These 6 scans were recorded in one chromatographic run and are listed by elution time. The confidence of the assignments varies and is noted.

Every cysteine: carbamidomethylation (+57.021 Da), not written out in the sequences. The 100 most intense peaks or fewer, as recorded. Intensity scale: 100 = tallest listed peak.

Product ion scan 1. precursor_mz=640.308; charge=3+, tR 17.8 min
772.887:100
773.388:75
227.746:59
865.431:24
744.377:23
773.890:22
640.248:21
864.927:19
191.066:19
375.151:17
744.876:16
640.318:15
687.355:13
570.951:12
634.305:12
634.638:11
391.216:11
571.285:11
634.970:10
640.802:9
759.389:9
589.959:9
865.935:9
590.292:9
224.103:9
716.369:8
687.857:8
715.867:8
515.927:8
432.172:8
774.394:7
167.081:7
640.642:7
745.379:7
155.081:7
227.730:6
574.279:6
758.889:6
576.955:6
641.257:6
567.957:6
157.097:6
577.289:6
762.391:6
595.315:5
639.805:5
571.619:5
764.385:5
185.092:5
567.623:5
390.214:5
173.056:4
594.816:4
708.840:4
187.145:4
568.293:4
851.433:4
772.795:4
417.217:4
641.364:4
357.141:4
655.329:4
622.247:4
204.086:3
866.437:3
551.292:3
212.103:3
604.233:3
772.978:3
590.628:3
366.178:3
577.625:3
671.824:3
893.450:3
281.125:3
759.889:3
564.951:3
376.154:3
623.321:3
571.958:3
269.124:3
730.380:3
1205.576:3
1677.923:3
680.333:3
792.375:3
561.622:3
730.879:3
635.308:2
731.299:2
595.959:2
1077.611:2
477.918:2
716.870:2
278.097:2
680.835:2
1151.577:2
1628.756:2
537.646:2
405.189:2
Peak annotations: 772.887 -> b21^2+ | 773.388 -> b21^2+ 13C | 865.431 -> b23^2+ 13C | 744.377 -> b20^2+ | 773.890 -> b21^2+ 13C2 | 864.927 -> b23^2+ | 191.066 -> y2 | 375.151 -> y4 | 744.876 -> b20^2+ 13C | 687.355 -> b18^2+ | 634.305 -> precursor-H2O^3+ | 634.638 -> precursor-H2O^3+ 13C | 634.970 -> precursor-H2O^3+ 13C2 | 865.935 -> b23^2+ 13C2 | 716.369 -> b19^2+ 13C | 687.857 -> b18^2+ 13C | 715.867 -> b19^2+ | 432.172 -> y5 | 774.394 -> b21^2+ 13C3 | 167.081 -> int(PS-H2O) | 745.379 -> b20^2+ 13C2 | 155.081 -> int(GP) | 157.097 -> int(PS-CO) | 762.391 -> b10 | 595.315 -> b15^2+ 13C | 185.092 -> int(PS) | 173.056 -> y2-H2O | 594.816 -> b15^2+ | 417.217 -> b11^2+ | 357.141 -> y4-H2O | 866.437 -> b23^2+ 13C3 | 551.292 -> b7 | 212.103 -> int(GPG) | 366.178 -> int(PGPGG) | 376.154 -> y4 13C | 623.321 -> b16^2+ | 269.124 -> int(GPGG) | 635.308 -> precursor-H2O^3+ 13C3 | 731.299 -> y10 | 716.870 -> b19^2+ 13C2 | 278.097 -> y3
Best candidate: KGPGPGGPGGAGGAR[+14.0157]GGAGGGPSGD, 85%; anything else, 15%
Modifications: methylation on R15; Share of listed intensity explained: 58%

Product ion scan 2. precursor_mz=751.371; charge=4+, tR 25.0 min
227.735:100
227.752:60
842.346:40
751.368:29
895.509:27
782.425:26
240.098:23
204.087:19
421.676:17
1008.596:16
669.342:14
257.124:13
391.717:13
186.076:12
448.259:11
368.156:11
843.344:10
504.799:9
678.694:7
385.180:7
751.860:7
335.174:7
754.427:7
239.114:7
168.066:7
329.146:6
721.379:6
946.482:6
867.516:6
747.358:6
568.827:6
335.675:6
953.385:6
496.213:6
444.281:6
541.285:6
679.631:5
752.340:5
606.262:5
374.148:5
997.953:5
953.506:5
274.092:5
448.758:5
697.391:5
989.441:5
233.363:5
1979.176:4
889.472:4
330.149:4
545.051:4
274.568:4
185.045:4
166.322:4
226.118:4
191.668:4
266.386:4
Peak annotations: 842.346 -> y7 | 751.368 -> precursor^4+ | 895.509 -> b7 | 782.425 -> b6 | 421.676 -> y7^2+ | 1008.596 -> b8 | 669.342 -> b5 | 391.717 -> b6^2+ | 448.259 -> b7^2+ | 843.344 -> y7 13C | 504.799 -> b8^2+ | 385.180 -> int(QQQ) | 335.174 -> b5^2+ | 754.427 -> a6 | 867.516 -> a7 | 568.827 -> b9^2+ | 335.675 -> b5^2+ 13C | 953.385 -> y8-NH3 | 541.285 -> b4 | 606.262 -> int(PQQN[+0.9840]H) | 374.148 -> y3 | 448.758 -> b7^2+ 13C
Best candidate: RQQQQLLIQQQQQQQQQPQQN[+0.9840]HMS, 75%; RQQQQLLIQQQQQQQQQPQQ[+0.9840]NHMS, 10%; RQQQQLLIQQQQQQQQQPQ[+0.9840]QNHMS, 5%
These differ only in where the modification sits.

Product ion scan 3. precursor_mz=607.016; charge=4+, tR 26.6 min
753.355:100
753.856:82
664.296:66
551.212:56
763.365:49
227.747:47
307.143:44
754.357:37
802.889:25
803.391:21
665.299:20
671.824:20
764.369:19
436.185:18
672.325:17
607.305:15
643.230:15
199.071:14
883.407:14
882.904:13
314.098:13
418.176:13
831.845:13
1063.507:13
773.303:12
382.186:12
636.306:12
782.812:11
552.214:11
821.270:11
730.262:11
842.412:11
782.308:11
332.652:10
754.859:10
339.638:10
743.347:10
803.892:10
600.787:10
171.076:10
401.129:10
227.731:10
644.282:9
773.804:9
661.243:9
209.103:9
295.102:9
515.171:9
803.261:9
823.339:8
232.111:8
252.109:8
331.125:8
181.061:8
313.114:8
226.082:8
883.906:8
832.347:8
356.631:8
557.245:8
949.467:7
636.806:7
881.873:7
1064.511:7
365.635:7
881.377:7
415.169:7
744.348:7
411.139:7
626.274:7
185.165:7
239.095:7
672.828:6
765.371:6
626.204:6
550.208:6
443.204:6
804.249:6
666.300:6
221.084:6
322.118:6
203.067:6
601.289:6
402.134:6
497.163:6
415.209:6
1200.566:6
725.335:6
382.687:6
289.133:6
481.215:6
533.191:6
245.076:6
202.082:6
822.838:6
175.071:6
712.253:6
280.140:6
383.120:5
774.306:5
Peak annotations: 753.355 -> y13^2+ | 753.856 -> y13^2+ 13C | 664.296 -> y5 | 551.212 -> y4 | 763.365 -> y6 | 307.143 -> y2 | 754.357 -> y13^2+ 13C2 | 802.889 -> y14^2+ | 803.391 -> y14^2+ 13C | 665.299 -> y5 13C | 671.824 -> y12^2+ | 764.369 -> y6 13C | 436.185 -> y3 | 672.325 -> y12^2+ 13C | 643.230 -> b6-H2O | 199.071 -> b2-H2O | 883.407 -> y15^2+ 13C | 882.904 -> y15^2+ | 314.098 -> b3-H2O | 418.176 -> y3-H2O | 831.845 -> b15^2+ | 1063.507 -> y9 | 773.303 -> b14-H2O^2+ | 382.186 -> y6^2+ | 636.306 -> y11^2+ | 782.812 -> b14^2+ 13C | 552.214 -> y4 13C | 821.270 -> b7 | 782.308 -> b14^2+ | 332.652 -> y5^2+ | 754.859 -> y13^2+ 13C3 | 803.892 -> y14^2+ 13C2 | 600.787 -> y10^2+ | 401.129 -> b4-H2O | 773.804 -> b14-H2O^2+ 13C | 661.243 -> b6 | 209.103 -> int(AH) | 515.171 -> b5-H2O | 803.261 -> b7-H2O | 823.339 -> b15-H2O^2+ 13C | 252.109 -> int(HN) | 883.906 -> y15^2+ 13C2 | 832.347 -> b15^2+ 13C | 949.467 -> y8 | 636.806 -> y11^2+ 13C | 881.873 -> b16^2+ 13C | 1064.511 -> y9 13C | 881.377 -> b16^2+ | 672.828 -> y12^2+ 13C2 | 765.371 -> y6 13C2 | 443.204 -> int(YAAH) | 804.249 -> b7-NH3 | 666.300 -> y5 13C2 | 203.067 -> int(SN[+0.9840]) | 601.289 -> y10^2+ 13C | 1200.566 -> y10 | 382.687 -> y6^2+ 13C | 289.133 -> y2-H2O | 245.076 -> int(DE) | 202.082 -> int(SN) | 822.838 -> b15-H2O^2+ | 175.071 -> int(SN[+0.9840]-CO) | 280.140 -> int(AAH) | 774.306 -> b14-H2O^2+ 13C2
Best candidate: ESN[+0.9840]SNQCVYAAHNSVVIDECK, 60%; ESNSN[+0.9840]QCVYAAHNSVVIDECK, 35%
These differ only in where the modification sits.

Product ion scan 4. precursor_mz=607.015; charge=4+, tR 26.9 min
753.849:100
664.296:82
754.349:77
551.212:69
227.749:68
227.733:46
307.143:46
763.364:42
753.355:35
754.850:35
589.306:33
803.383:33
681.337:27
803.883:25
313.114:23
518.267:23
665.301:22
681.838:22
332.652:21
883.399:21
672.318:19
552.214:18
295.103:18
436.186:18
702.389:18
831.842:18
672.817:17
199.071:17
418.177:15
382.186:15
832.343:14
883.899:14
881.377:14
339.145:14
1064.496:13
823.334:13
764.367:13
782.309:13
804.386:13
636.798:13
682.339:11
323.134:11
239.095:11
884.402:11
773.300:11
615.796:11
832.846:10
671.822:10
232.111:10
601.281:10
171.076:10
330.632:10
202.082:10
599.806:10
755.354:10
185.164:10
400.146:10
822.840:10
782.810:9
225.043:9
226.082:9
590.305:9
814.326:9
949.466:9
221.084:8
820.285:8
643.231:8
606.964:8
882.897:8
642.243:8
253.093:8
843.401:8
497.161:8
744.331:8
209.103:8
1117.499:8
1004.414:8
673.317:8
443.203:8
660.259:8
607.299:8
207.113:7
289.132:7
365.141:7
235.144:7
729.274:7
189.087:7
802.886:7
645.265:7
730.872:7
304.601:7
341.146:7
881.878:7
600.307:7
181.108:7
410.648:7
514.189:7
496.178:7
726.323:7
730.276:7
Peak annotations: 753.849 -> y13^2+ | 664.296 -> y5 | 754.349 -> y13^2+ 13C | 551.212 -> y4 | 307.143 -> y2 | 763.364 -> y6 | 754.850 -> y13^2+ 13C2 | 803.383 -> y14^2+ | 803.883 -> y14^2+ 13C | 313.114 -> b3-H2O | 665.301 -> y5 13C | 332.652 -> y5^2+ | 883.399 -> y15^2+ | 672.318 -> y12^2+ | 552.214 -> y4 13C | 436.186 -> y3 | 831.842 -> b15^2+ | 672.817 -> y12^2+ 13C | 199.071 -> b2-H2O | 418.177 -> y3-H2O | 382.186 -> y6^2+ | 832.343 -> b15^2+ 13C | 883.899 -> y15^2+ 13C | 881.377 -> b16^2+ | 1064.496 -> y9 | 823.334 -> b15-NH3^2+ | 764.367 -> y6 13C | 782.309 -> b14^2+ | 804.386 -> y14^2+ 13C2 | 636.798 -> y11^2+ | 884.402 -> y15^2+ 13C2 | 773.300 -> b14-H2O^2+ | 832.846 -> b15^2+ 13C2 | 601.281 -> y10^2+ | 202.082 -> int(SN) | 755.354 -> y13^2+ 13C3 | 400.146 -> b4-H2O | 822.840 -> b15-H2O^2+ | 782.810 -> b14^2+ 13C | 949.466 -> y8 | 820.285 -> b7 | 643.231 -> b6-NH3 | 642.243 -> b6-H2O | 253.093 -> int(HN[+0.9840]) | 209.103 -> int(AH) | 673.317 -> y12^2+ 13C2 | 443.203 -> int(YAAH) | 660.259 -> b6 | 289.132 -> y2-H2O | 189.087 -> a2 | 881.878 -> b16^2+ 13C | 181.108 -> int(AH-CO) | 514.189 -> b5-H2O
Best candidate: ESNSNQCVYAAHN[+0.9840]SVVIDECK, 99%
Modifications: deamidation on N13; Share of listed intensity explained: 63%

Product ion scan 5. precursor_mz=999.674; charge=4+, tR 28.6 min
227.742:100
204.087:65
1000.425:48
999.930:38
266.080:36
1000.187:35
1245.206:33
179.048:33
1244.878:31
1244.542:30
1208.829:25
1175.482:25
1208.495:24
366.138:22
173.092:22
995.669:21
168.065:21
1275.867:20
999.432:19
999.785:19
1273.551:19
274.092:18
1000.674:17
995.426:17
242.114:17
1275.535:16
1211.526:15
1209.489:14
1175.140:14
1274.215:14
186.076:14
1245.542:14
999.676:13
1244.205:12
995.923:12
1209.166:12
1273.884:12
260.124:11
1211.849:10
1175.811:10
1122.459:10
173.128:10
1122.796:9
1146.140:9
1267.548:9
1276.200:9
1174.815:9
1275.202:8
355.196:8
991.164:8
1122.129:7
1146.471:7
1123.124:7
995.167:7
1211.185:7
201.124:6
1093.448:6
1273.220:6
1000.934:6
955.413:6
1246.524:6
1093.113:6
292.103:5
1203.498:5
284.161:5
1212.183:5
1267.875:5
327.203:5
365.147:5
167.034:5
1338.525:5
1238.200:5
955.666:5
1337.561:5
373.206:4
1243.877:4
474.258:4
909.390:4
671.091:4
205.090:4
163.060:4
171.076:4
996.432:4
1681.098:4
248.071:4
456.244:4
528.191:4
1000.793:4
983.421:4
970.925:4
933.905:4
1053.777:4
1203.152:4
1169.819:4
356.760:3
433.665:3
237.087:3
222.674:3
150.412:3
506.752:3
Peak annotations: 999.930 -> precursor^4+ 13C | 266.080 -> y2 | 1000.187 -> precursor^4+ 13C2 | 1245.206 -> b36^3+ 13C3 | 179.048 -> y1 | 1244.878 -> b36^3+ 13C2 | 1244.542 -> b36^3+ 13C | 1208.829 -> y34^3+ 13C | 1175.482 -> y33^3+ 13C2 | 1208.495 -> y34^3+ | 173.092 -> b2 | 995.669 -> precursor-NH3^4+ 13C | 1275.867 -> y36^3+ 13C2 | 1273.551 -> b25^2+ | 995.426 -> precursor-NH3^4+ | 242.114 -> b3-H2O | 1275.535 -> y36^3+ 13C | 1211.526 -> b35^3+ 13C | 1175.140 -> y33^3+ 13C | 999.676 -> precursor^4+ | 1244.205 -> b36^3+ | 995.923 -> precursor-NH3^4+ 13C2 | 1209.166 -> y34^3+ 13C2 | 260.124 -> b3 | 1175.811 -> y33^3+ 13C3 | 1122.459 -> y31^3+ 13C | 1122.796 -> y31^3+ 13C2 | 1276.200 -> y36^3+ 13C3 | 1174.815 -> y33^3+ | 1275.202 -> y36^3+ | 355.196 -> b4-H2O | 1122.129 -> y31^3+ | 1123.124 -> y31^3+ 13C3 | 995.167 -> precursor-H2O^4+ | 1211.185 -> b35^3+ | 1093.448 -> y30^3+ 13C | 1273.220 -> b37^3+ | 1093.113 -> y30^3+ | 365.147 -> y3 | 1338.525 -> y24^2+ | 373.206 -> b4 | 474.258 -> b5 | 248.071 -> y2-H2O | 456.244 -> b5-H2O
Best candidate: TASLTSASSVDGSRPQPCTHSDSSEGMGQVN[+0.9840]HTMEVSC, 75%; TASLTSASSVDGSRPQPCTHSDSSEGMGQ[+0.9840]VNHTMEVSC, 10%; anything else, 15%
These differ only in where the modification sits.

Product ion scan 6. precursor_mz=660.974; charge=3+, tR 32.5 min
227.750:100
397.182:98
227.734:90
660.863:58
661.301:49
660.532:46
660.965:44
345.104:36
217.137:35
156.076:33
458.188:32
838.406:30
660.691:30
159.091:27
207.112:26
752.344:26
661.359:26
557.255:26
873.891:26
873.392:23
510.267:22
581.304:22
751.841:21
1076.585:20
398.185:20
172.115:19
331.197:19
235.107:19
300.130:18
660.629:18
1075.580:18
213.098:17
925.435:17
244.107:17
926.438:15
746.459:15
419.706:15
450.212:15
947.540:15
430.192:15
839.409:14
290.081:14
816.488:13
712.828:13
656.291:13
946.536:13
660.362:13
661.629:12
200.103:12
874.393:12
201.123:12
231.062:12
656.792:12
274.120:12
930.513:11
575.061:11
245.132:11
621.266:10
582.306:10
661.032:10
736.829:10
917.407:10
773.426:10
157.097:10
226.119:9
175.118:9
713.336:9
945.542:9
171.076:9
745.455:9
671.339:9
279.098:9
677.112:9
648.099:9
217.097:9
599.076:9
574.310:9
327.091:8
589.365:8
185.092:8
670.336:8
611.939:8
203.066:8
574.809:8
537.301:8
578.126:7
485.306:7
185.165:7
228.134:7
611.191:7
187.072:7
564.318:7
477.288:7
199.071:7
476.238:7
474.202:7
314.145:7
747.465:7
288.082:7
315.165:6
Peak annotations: 397.182 -> y4 | 345.104 -> b4 | 156.076 -> y1 | 458.188 -> b5 | 838.406 -> y16-H2O^2+ | 557.255 -> b6 | 510.267 -> y5 | 581.304 -> y6 | 398.185 -> y4 13C | 300.130 -> y3 | 213.098 -> y2 | 430.192 -> a5 | 712.828 -> y13^2+ | 656.291 -> y12^2+ | 231.062 -> b2 | 656.792 -> y12^2+ 13C | 582.306 -> y6 13C | 713.336 -> y13^2+ 13C | 327.091 -> b4-H2O | 670.336 -> b7 | 203.066 -> a2 | 228.134 -> int(GGI) | 476.238 -> y9^2+ | 474.202 -> int(ICEA) | 314.145 -> int(AQN) | 288.082 -> b3
Best candidate: DDGGIVICEAQNQALPSGH, 99%
Modifications: only the fixed ones; Share of listed intensity explained: 28%

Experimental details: Peptides were generated by digestion with trypsin. Tandem mass spectra were obtained by HCD.